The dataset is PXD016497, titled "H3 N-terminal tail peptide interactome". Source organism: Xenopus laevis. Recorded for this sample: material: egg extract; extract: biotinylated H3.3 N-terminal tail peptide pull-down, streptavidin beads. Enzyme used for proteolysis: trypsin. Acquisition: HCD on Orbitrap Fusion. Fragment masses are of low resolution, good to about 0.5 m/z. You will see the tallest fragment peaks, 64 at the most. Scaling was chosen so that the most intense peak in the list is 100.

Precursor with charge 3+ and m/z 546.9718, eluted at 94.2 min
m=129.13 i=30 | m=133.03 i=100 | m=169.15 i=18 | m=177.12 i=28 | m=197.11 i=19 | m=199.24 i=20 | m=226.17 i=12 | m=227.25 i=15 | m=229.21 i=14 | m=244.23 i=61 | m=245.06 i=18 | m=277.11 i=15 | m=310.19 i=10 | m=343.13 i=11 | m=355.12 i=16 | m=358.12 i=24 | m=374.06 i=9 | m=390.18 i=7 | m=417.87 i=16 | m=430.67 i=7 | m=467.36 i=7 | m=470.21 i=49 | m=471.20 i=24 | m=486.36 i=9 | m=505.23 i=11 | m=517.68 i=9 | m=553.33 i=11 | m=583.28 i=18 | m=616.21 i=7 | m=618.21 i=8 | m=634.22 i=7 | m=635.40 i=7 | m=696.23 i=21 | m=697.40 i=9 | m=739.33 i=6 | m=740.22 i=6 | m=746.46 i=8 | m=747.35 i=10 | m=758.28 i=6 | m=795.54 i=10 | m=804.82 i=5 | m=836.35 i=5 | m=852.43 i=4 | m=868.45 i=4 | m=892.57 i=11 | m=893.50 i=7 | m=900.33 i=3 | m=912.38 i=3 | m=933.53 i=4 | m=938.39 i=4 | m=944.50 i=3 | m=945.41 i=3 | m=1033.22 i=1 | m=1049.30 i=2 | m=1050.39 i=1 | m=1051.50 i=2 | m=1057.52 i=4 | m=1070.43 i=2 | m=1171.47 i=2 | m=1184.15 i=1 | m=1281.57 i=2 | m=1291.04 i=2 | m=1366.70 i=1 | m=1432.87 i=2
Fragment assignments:
244.23  y2 +PK
470.21  y4 +PE
583.28  y5 +I
795.54  y7 +VL
892.57  y8 +P
1281.57  y11 +IFE
229.21  b2 +LD
358.12  b3 +E
618.21  b5 +IF
747.35  b6 +E
129.13  y1-H2O
226.17  y2-H2O
355.12  y3-H2O
893.50  y8 M+1
Leading candidate: LDEIFEPVLIPEPK
Match confidence: secure, 99%
Other contenders: none
Modified residues: none; Calculated mass: 1637.8916 Da; Explained intensity: 35%; Cleavages seen: 8 of 13